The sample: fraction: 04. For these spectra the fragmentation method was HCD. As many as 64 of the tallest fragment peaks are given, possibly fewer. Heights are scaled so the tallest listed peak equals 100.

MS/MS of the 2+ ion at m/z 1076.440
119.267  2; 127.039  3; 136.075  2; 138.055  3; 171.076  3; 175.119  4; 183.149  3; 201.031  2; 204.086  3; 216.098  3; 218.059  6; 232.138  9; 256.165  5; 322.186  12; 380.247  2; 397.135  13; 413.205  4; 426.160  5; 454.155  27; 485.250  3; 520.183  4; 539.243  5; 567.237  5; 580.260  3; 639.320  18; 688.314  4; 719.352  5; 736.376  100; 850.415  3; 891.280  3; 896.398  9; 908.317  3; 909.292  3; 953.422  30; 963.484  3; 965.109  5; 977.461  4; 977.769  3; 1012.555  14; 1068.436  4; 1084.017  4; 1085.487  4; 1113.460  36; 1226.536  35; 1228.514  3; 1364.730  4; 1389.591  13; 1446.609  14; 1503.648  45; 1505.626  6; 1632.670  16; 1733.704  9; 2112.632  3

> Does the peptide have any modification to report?
Yes. Modification list: carbamidomethylation on C2, carbamidomethylation on C11 and carbamidomethylation on C13.

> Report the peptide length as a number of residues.
Its length is 19 residues.

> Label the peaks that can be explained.
136.075 -> immonium Y, 175.119 -> y1, 216.098 -> internal-NT, 218.059 -> b2, 322.186 -> y2, 485.250 -> y3, 520.183 -> b5, 639.320 -> y5, 719.352 -> y6-NH3, 736.376 -> y6, 896.398 -> y7, 908.317 -> b9-H2O, 909.292 -> b9-NH3, 953.422 -> y8, 1113.460 -> y9, 1226.536 -> y10, 1389.591 -> y11, 1446.609 -> y12, 1503.648 -> y13, 1632.670 -> y14

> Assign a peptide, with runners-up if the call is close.
1) GC(cam)SNTEGGYLC(cam)GC(cam)PPGYFR (99%)

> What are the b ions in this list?
b2 and b5.

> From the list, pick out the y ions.
y1, y2, y3, y5, y6, y7, y8, y9, y10, y11, y12, y13 and y14.

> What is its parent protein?
Fibrillin-1 (FBN1, P35555), residues 2662 to 2680.

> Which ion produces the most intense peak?
For m/z 736.376, the assignment is y6: the last 6 residues (PPGYFR), charge 1+.